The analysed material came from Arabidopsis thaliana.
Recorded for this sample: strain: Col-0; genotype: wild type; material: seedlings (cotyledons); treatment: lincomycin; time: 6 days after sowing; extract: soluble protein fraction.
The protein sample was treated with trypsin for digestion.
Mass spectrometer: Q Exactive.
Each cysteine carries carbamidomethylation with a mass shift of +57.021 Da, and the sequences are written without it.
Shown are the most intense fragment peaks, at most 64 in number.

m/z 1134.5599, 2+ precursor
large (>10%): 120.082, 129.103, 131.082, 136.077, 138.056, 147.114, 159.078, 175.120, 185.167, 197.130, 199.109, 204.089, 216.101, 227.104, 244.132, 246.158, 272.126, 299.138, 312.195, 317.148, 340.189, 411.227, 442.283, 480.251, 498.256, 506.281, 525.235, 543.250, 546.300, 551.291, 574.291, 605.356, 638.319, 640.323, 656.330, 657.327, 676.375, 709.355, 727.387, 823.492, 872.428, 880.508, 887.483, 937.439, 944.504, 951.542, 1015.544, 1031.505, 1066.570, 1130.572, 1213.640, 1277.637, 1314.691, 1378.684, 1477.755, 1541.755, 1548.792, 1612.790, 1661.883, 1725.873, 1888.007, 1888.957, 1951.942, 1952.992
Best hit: SAGTPEIAYTFDAGPNAVM(ox)IAR (confidence 99%)
Elemental formula: C99H154N26O33S
Theoretical neutral mass: 2267.0892 Da
Precursor error: +7.1 ppm
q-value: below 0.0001
Source protein: Diphosphomevalonate decarboxylase MVD1, peroxisomal (MVD1, O23722)
Residues: 299-320
Protein's organism: Arabidopsis thaliana
Measured neutral mass: 2267.105 Da
Order not fixed by the main ion series: S1-A2, P5-E6, P15-A17, M19-I20
Peak identities: 120.082 [imm. F], 131.082 [a2], 136.077 [imm. Y], 159.078 [b2], 175.120 [y1], 199.109 [internal-TP], 216.101 [b3], 227.104 [internal-PE], 246.158 [y2], 299.138 [b4-H2O], 317.148 [b4], 340.189 [internal-PEI], 411.227 [internal-PEIA], 442.283 [y4-CH4SO], 506.281 [y4], 525.235 [b6-H2O], 543.250 [b6], 574.291 [internal-PEIAY], 605.356 [y5], 638.319 [b7-H2O], 656.330 [b7], 709.355 [b8-H2O], 872.428 [b9-H2O], 880.508 [y9-CH4SO], 887.483 [y8], 944.504 [y9], 951.542 [y10-CH4SO], 1015.544 [y10], 1066.570 [y11-CH4SO], 1130.572 [y11], 1213.640 [y12-CH4SO], 1277.637 [y12], 1314.691 [y13-CH4SO], 1378.684 [y13], 1477.755 [y14-CH4SO], 1541.755 [y14], 1548.792 [y15-CH4SO], 1612.790 [y15], 1661.883 [y16-CH4SO], 1725.873 [y16]